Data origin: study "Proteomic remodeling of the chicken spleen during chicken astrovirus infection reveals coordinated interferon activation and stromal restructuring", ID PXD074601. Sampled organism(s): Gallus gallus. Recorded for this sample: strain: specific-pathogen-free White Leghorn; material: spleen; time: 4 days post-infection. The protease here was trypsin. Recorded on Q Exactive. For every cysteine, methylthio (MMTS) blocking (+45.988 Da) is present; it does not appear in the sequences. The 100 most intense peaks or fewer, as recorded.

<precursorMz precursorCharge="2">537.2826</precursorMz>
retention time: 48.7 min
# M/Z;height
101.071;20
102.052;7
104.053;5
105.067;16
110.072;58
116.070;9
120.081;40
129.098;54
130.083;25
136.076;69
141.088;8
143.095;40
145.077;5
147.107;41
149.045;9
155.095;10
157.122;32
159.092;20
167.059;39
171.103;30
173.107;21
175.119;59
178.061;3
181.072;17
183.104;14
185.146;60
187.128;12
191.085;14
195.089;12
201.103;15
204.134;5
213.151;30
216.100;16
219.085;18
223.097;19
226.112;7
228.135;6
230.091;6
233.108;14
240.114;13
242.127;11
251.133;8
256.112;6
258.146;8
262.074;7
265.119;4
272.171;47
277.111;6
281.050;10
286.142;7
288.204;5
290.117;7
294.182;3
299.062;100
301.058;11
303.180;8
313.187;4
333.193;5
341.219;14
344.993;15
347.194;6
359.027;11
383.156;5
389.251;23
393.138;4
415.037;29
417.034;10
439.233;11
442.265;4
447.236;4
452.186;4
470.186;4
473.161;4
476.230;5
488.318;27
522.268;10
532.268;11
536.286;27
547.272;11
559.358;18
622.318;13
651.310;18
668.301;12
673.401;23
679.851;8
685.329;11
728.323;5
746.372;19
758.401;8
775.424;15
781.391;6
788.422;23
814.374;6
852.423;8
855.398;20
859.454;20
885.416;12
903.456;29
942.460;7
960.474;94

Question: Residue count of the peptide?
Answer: It contains 10 residues.

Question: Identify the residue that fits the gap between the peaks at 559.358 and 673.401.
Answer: Taking the difference yields 114.043, in agreement with asparagine (N), residue mass 114.043.

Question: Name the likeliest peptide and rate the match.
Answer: IGDDNAVTLR, probability 99%

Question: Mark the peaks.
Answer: y9 at 960.474; y1 at 175.119; y8 at 903.456; y4 at 488.318; y6 at 673.401; y7 at 788.422; y3 at 389.251; y5 at 559.358; a3 at 258.146; b3 at 286.142; y9-H2O at 942.460; y2 at 288.204; b4-H2O at 383.156
Likely also present: VLLAQAEAEK, charge 2, m/z 536.31; its peaks: y3 at 347.194; y5 at 547.272; y7 at 746.372; y8 at 859.454